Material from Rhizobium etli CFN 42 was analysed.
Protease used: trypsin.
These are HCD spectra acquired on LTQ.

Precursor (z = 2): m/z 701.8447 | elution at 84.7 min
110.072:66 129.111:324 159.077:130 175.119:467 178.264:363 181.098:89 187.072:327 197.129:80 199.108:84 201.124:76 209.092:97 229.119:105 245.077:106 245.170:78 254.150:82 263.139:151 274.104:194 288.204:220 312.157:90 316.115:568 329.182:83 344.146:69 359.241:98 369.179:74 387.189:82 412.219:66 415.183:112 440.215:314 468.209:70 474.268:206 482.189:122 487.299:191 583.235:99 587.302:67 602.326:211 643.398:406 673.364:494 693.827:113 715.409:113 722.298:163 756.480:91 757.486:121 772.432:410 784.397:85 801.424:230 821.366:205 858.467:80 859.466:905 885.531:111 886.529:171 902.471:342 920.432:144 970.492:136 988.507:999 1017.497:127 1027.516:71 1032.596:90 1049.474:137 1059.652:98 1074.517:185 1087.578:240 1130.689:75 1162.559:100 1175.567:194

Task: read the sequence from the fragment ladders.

With m/z 701.8447 and charge 2+, the precursor has a neutral mass of 1401.675 Da.

The y series goes from the C-terminus, and its starting value is water plus a proton (19.018):
y1 175.119: +156.101 = R
y2 288.204: +113.085 = L/I
y ion 474.268: +186.064 = a gap that fits W, or A + D, or E + G (order open)
y ion 602.326: +128.058 = Q
y ion 715.409: +113.083 = L/I
y ion 772.432: +57.023 = G
y ion 859.466: +87.034 = S
y ion 988.507: +129.041 = E
y ion 1087.578: +99.071 = V
From the final y ion to the whole peptide (MH+): 315.10 = a gap that fits E + W (order open)

b-ion ladder, read starting at the N-terminus, from a single proton (1.007):
b ion 187.072: +186.065 = a gap that fits W, or A + D, or E + G (order open)
b ion 316.115: +129.043 = E
b ion 415.183: +99.068 = V

Sequence with mass gaps: (186.065 Da)EVESGLQ(186.064 Da)LR. L is written for L/I.

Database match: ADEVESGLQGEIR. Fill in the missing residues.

The gap of 186.065 is AD, calculated 186.064.
The gap of 186.064 is GE, calculated 186.064.
The whole peptide comes to 1401.674 Da, against 1401.675 measured.

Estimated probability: 99%
Labelled peaks: 159.077 -> a2; 175.119 -> y1; 187.072 -> b2; 201.124 -> int EV-CO; 229.119 -> int EV; 245.077 -> int DE; 274.104 -> int ESG; 288.204 -> y2; 316.115 -> b3; 344.146 -> int DEV; 387.189 -> a4; 415.183 -> b4; 474.268 -> y4; 602.326 -> y5; 715.409 -> y6; 772.432 -> y7; 859.466 -> y8; 970.492 -> y9-H2O; 988.507 -> y9; 1087.578 -> y10